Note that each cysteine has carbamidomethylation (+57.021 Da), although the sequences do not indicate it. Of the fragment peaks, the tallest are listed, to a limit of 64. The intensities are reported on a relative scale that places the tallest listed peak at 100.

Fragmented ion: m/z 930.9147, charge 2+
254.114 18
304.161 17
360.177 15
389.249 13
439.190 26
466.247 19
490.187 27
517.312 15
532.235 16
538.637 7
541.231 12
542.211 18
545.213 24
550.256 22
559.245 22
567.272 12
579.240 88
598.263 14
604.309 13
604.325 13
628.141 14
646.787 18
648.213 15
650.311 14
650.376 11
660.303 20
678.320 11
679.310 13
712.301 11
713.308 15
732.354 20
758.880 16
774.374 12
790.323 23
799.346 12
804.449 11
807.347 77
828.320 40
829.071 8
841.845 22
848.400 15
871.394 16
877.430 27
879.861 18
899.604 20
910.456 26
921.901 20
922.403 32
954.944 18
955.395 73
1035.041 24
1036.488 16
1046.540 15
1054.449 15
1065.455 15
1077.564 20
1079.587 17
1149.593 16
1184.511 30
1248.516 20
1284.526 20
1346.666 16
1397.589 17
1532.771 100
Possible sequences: {"FTQSDVEVQDNYMER": "90%"}
Modified residues: none
Formula: C78H117N21O30S
Precursor mass error: +8.2 ppm
Matched intensity: 31%
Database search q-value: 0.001
Measured neutral mass: 1859.815 Da
Cleavage: one end was not made by the enzyme
Order taken from the database: F1-S4, Q9-D10, Y12-M13, E14-R15
Assigned peaks: 304.161 (y2); 579.240 (b5); 598.263 (y4); 650.311 (a6); 660.303 (b6-H2O); 678.320 (b6); 712.301 (y5); 790.323 (b7-NH3); 807.347 (b7); 921.901 (p-H2O^2); 922.403 (p-NH3^2); 955.395 (y7); 1054.449 (y8); 1397.589 (y11)

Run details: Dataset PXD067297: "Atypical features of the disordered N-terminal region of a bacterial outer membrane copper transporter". The sample is from Caulobacter vibrioides NA1000. Conditions of this sample: strain: NA1000; medium: PYE. The digestion used trypsin. The instrument in this experiment was timsTOF Pro.